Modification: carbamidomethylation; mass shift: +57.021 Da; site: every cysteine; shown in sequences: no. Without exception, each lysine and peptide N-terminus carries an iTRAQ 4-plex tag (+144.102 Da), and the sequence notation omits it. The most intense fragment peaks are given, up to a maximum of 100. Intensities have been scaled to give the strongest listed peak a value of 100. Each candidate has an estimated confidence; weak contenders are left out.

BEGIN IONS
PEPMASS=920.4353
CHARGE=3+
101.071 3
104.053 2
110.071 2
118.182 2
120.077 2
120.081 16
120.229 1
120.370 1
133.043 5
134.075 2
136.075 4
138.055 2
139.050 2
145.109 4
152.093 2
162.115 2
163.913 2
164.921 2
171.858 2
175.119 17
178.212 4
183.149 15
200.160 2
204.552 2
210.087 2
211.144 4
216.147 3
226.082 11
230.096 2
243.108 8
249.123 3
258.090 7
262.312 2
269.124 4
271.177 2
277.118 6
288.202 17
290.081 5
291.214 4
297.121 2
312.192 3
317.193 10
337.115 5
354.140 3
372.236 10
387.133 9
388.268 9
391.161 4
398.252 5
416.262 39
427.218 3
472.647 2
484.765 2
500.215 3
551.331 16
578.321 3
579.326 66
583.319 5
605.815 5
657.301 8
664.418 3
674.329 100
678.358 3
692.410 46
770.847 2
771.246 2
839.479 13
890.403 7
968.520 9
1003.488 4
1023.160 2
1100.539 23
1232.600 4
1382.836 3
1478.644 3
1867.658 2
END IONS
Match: ATVYIFENQACSMPITDPCELR [0.99]
Modified residues: only the fixed ones; Elemental formula: C116[13C]3H187N30[15N]O38S3; Monoisotopic mass: 2758.2886 Da; Mass error: -1.7 ppm; Backbone bonds with an ion: 14 of 21; Source protein: Spermatogenesis-associated protein 20 (Spata20, Q80YT5); Protein's organism: Mus musculus; Stretches of unproven order: N8-A10, C11-M13, T16-D17, P18-E20
Peaks accounted for:
ion	m/z
y5	674.329
b4	579.326
b5	692.410
b3	416.262
y9	1100.539
y1	175.119
y2	288.202
a4	551.331
F immonium	120.081
int. PI-CO	183.149
b6	839.479
b2	317.193
int. PCE	387.133
b7	968.520
a3	388.268
y5-NH3	657.301
int. NQ	243.108
y7	890.403
int. PC	258.090
int. FE	277.118
C(cam) immonium	133.043
int. CE	290.081
b3-H2O	398.252
int. PI	211.144
y8	1003.488
int. FEN	391.161
Y immonium	136.075
cleaved tag	145.109
b1	216.147
a5	664.418
y12	1478.644
int. FE-CO	249.123
Q immonium	101.071
int. PITD	427.218
int. PCEL	500.215
int. PIT	312.192
int. PC-CO	230.096
y2-NH3	271.177
M immonium	104.053

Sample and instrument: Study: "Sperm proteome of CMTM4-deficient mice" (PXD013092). The material is from Mus musculus. Recorded for this sample: material: sperm; itraq mix: Cmtm4 knockout and wild type. Proteins were cut into peptides with trypsin. Measurements were performed with Q Exactive as the instrument.